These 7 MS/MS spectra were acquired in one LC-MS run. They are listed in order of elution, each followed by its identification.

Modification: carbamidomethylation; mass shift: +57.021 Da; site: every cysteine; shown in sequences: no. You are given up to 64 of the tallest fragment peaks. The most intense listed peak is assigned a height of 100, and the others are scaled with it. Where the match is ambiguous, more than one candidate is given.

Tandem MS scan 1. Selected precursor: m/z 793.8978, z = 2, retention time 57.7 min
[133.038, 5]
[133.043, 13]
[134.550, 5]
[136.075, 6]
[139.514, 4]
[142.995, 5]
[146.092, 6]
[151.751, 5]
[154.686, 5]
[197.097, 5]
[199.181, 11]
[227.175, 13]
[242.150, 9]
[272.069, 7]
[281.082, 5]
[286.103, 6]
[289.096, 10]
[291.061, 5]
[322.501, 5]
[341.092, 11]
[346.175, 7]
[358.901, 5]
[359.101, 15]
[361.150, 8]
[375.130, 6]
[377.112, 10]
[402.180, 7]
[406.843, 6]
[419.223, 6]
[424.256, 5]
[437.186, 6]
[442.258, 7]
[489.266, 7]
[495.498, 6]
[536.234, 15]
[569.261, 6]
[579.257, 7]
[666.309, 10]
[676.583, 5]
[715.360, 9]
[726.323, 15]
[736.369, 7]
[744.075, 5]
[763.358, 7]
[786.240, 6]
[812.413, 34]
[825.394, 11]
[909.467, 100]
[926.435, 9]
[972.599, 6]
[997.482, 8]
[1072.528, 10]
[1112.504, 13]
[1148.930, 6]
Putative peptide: LLQCYPPPEDGAVK
Match probability: 0.90
Precursor error: +0.0 ppm; Source protein: AP-2 complex subunit alpha (AP2A1, A0A671YC99); Location: 264-277; Order not fixed by the main ion series: Q3-C4, P8-E9, D10-K14
Peak identities: y5 at 489.266 | y7 at 715.360 | y8 at 812.413 | y9 at 909.467 | y10 at 1072.528 | b2 at 227.175 | a2 at 199.181 | int. LQC at 402.180 | int. PPPED at 536.234 | Imm-C(cam) at 133.043 | Imm-Y at 136.075

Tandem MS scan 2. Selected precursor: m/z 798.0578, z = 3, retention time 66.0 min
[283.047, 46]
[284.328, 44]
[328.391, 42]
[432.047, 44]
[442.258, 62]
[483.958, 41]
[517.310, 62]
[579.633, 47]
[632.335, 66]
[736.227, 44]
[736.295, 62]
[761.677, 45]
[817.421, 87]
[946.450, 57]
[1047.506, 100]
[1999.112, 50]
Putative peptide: LSSSESRIDQLETENADLQTR
Match probability: 0.90
Precursor error: +0.1 ppm; Order not fixed by the main ion series: L1-E12, N15-A16, L18-R21
Peak identities: y4 at 517.310 | y5 at 632.335 | y7 at 817.421 | y8 at 946.450 | y9 at 1047.506

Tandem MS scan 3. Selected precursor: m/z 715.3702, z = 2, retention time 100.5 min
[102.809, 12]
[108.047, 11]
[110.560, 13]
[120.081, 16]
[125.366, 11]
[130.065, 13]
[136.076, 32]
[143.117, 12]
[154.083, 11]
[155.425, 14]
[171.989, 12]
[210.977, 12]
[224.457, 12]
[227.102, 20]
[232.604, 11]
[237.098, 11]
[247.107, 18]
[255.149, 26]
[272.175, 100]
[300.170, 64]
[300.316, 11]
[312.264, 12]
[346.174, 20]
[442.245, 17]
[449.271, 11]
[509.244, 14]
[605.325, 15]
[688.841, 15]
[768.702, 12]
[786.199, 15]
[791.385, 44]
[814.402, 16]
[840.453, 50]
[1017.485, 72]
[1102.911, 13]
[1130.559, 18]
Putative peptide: WLLPEGEISTER
Match probability: 0.90
Precursor error: +0.7 ppm; Source protein: Endoplasmic reticulum resident protein 27 (erp27, A0A671YHN1); Location: 216-227; Order not fixed by the main ion series: W1-L2, P4-E5, G6-E7, I8-R12
Peak identities: y5 at 605.325 | y7 at 791.385 | y9 at 1017.485 | y9(2+) at 509.244 | y10 at 1130.559 | b2 at 300.170 | a2 at 272.175 | int. PE at 227.102

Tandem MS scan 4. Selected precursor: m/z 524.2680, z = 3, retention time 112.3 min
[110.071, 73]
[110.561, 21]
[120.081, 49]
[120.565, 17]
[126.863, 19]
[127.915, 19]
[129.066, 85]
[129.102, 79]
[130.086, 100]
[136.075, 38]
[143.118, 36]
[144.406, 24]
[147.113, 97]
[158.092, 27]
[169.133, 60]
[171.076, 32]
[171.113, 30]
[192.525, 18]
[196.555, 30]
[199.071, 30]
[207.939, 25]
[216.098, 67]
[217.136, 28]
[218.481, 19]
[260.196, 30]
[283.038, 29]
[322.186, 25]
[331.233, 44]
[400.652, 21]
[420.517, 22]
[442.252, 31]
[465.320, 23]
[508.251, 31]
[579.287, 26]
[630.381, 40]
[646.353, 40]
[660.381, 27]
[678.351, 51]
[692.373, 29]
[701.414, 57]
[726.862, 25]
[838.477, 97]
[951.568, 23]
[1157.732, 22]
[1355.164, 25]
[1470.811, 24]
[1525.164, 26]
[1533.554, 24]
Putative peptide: TNADM[Oxidation]ALHALADALK
Match probability: 0.99
Precursor error: +0.0 ppm; Source protein: Alanine--glyoxylate aminotransferase (AGXT, A0A671UVS9); Location: 468-482; Order not fixed by the main ion series: T1-N2, A3-A6, L10-D12
Peak identities: y1 at 147.113 | y2 at 260.196 | y3 at 331.233 | y6 at 630.381 | y7 at 701.414 | y8 at 838.477 | y9 at 951.568 | y13(2+) at 678.351 | b2 at 216.098 | y1-18 at 129.102 | y1-17 at 130.086 | y13-64(2+) at 646.353 | y14-17(2+) at 726.862 | b2-17 at 199.071 | int. ALH at 322.186 | Imm-H at 110.071

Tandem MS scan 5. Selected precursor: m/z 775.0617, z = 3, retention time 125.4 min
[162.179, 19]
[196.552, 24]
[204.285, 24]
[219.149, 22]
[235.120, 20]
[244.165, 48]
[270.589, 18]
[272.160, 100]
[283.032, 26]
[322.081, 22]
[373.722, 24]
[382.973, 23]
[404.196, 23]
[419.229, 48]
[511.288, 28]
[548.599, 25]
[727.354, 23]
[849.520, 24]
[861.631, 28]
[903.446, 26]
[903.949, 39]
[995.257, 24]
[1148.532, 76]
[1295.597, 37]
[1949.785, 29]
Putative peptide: TGIFVPTGLAAFPHELMHCPK
Match probability: 0.90
Precursor error: -0.9 ppm; Source protein: Epoxide hydrolase 1 (LOC115596303, A0A671YVR0); Location: 538-558; Order not fixed by the main ion series: T1-I3, P6-A11, P13-H18, P20-K21
Peak identities: y2 at 244.165 | y3 at 404.196 | y9 at 1148.532 | y10 at 1295.597 | y16(2+) at 903.446 | b3 at 272.160 | b4 at 419.229 | int. PH at 235.120 | int. PTGLAA at 511.288 | y16(2+) M+1 at 903.949

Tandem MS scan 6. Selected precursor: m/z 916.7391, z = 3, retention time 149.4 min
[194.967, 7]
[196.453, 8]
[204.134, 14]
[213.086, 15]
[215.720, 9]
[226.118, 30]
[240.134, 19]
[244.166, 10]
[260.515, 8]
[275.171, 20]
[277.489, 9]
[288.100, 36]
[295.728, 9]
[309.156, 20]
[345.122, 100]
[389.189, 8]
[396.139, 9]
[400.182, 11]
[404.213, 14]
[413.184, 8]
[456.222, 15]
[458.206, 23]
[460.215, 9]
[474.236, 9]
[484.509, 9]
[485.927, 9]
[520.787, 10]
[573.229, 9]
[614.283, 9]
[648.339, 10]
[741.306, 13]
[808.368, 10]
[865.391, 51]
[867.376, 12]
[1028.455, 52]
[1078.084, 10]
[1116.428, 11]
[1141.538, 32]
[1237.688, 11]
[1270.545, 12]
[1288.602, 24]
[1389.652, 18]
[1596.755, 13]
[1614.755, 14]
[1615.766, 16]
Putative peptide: [Acetyl]-MNGLDEETMAPQTFLYGCMLEAGK
Match probability: 0.99
Precursor error: +0.1 ppm; Source protein: Nucleophosmin 1a (npm1a, A0A671TUQ4); Location: 1-24; Order not fixed by the main ion series: M1-N2, E6-A10, P11-Q12, M19-L20, G23-K24
Peak identities: y2 at 204.134 | y3 at 275.171 | y4 at 404.213 | y6 at 648.339 | y7 at 808.368 | y8 at 865.391 | y9 at 1028.455 | y10 at 1141.538 | y11 at 1288.602 | y12 at 1389.652 | y14 at 1614.755 | b2 at 288.100 | b3 at 345.122 | b4 at 458.206 | b5 at 573.229 | y14-18 at 1596.755 | b10-18 at 1116.428 | int. PQ at 226.118 | int. NGLD at 400.182 | int. PQTF at 474.236 | y14 M+1 at 1615.766

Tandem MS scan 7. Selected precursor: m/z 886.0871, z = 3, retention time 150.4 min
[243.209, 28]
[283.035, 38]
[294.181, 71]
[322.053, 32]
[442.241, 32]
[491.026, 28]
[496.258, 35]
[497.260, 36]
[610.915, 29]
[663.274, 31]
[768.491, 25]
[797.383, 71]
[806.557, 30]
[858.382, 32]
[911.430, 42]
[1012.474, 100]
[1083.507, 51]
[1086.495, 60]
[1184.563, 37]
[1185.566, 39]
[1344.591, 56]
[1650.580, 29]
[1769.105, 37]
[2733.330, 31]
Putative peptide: GAGTDEDVLVEILCTATNSDVAMFK
Match probability: 0.90
Precursor error: -0.5 ppm; Source protein: Annexin (anxa13, A0A671X5Q3); Location: 129-153; Order not fixed by the main ion series: G1-T4, D5-L9, V10-E11, S19-V21, A22-M23, F24-K25
Peak identities: y2 at 294.181 | y4 at 496.258 | y7 at 797.383 | y8 at 911.430 | y9 at 1012.474 | y10 at 1083.507 | y11 at 1184.563 | y12 at 1344.591 | y21(2+) at 1185.566 | b9 at 858.382 | b11 at 1086.495

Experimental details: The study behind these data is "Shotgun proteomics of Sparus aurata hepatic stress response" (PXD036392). Organism: Sparus aurata. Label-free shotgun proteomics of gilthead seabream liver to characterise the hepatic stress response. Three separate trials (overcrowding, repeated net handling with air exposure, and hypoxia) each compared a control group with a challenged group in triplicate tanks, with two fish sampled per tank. Sample conditions: material: liver; trial: net handling; time: 45 days. Protein cleavage by trypsin. Instrument for these spectra: Q Exactive.